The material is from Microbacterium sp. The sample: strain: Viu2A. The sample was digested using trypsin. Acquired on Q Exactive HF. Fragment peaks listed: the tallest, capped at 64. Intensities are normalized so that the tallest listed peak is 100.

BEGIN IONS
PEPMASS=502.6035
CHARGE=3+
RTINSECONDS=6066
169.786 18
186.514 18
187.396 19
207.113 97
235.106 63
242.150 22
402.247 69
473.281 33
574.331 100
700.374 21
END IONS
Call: SFLQDDILTAVQR
Chance of being right: 0.90
Modified residues: none
Chemical formula: C66H108N18O22
Monoisotopic mass: 1504.7886 Da
Precursor mass error: +0.1 ppm
Share of listed intensity explained: 84%
Residues whose order the peaks leave open: S1-F2, L3-L8, V11-R13
Interpreted peaks:
* 207.113 = a2
* 235.106 = b2
* 242.150 = LQ internal
* 402.247 = y3
* 473.281 = y4
* 574.331 = y5